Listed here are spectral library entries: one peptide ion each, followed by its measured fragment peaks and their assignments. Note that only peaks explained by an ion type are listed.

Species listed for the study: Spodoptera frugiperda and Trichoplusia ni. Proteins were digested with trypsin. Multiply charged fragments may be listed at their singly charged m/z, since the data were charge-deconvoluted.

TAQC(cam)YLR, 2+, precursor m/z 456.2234
	136.076[9] (imm. Y)
	145.098[56] (a2)
	173.092[24] (b2)
	175.119[26] (y1)
	288.202[8] (y2)
	451.265[26] (y3)
	611.296[73] (y4)
	722.332[28] (y5-NH3)
	739.356[100] (y5)
	810.399[9] (y6)
Match confidence: 99%

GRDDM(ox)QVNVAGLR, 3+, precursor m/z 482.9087
	175.119[19] (y1)
	285.156[9] (internal-NVA)
	345.227[18] (y3)
	416.263[52] (y4)
	444.185[14] (b4)
	515.330[22] (y5)
	629.370[100] (y6)
	719.287[35] (b6)
Match confidence: 99%

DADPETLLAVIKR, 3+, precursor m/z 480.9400
	159.077[100] (a2)
	171.112[9] (internal-AV)
	175.119[31] (y1)
	187.072[60] (b2)
	199.108[10] (internal-PE-CO)
	227.102[31] (internal-PE)
	328.152[15] (internal-PET)
	380.576[31] (y10^3+)
	416.299[13] (y3)
	521.831[8] (y9^2+)
	586.405[45] (y5)
	699.486[45] (y6)
	913.619[60] (y8)
	1139.716[52] (y10)
Match confidence: 99%

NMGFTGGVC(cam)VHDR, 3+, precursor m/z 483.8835
	120.081[23] (imm. F)
	133.043[4] (imm. C(cam))
	175.119[15] (y1)
	177.102[20] (internal-GF-CO)
	205.097[10] (internal-GF)
	216.098[8] (internal-TGG)
	218.096[27] (a2)
	221.127[3] (internal-FT-CO)
	229.064[3] (b2-NH3)
	246.092[17] (b2)
	249.124[3] (internal-FT)
	290.146[11] (y2)
	303.111[4] (b3)
	421.701[7] (y7^2+)
	427.207[26] (y3)
	491.734[4] (y9-H2O^2+)
	526.275[18] (y4)
	574.269[4] (y10^2+)
	686.305[52] (y5)
	842.398[22] (y7)
	899.416[100] (y8)
	1000.466[70] (y9)
	1204.557[12] (y11)
Match confidence: 99%

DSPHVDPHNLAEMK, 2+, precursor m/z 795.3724
	147.113[6] (y1)
	235.120[23] (internal-PH)
	278.154[11] (y2)
	352.161[7] (internal-HVD)
	389.183[8] (y3-H2O)
	437.179[34] (b4)
	449.213[25] (internal-PHVD)
	478.236[9] (y4)
	500.214[13] (b9^2+)
	645.816[11] (y11^2+)
	651.273[36] (b6)
	694.345[30] (y12^2+)
	939.479[100] (y8)
	1054.501[22] (y9)
Match confidence: 99%